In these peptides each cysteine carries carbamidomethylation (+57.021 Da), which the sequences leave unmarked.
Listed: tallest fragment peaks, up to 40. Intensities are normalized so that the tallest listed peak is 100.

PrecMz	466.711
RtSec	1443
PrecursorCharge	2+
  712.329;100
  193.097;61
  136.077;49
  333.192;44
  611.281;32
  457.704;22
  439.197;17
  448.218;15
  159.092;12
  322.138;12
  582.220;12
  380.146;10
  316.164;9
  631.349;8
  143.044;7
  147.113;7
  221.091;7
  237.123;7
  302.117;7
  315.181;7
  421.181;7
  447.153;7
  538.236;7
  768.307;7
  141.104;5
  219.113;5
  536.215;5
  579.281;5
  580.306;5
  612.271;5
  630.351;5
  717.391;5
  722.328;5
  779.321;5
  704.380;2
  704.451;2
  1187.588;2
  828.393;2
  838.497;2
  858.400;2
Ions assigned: {"y1": 147.11, "y2": 333.19, "y3": 448.22, "y4": 611.28, "y5": 712.33, "b2": 221.09, "b3": 322.14, "y2-H2O": 315.18, "y2-NH3": 316.16, "b5-H2O": 582.22, "a2": 193.10, "precursor-H2O²⁺": 457.70, "internal TYD": 380.15, "immonium Y": 136.08, "immonium W": 159.09}
Peptide: GYTYDWK
ID confidence: 99%
Molecular formula: C45H57N9O13; Intensity explained: 74%; Protein match: phenylalanine--tRNA ligase (LOC101499922, A0A1S2XBA8); Position in protein: 300-306; Organism: Cicer arietinum; Order not shown by the fragments: G1-Y2

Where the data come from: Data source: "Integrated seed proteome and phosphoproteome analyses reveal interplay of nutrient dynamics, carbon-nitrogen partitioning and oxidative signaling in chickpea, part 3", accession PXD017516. The biological source of the sample is Cicer arietinum. Protein cleavage by trypsin. Data acquired on TripleTOF 6600.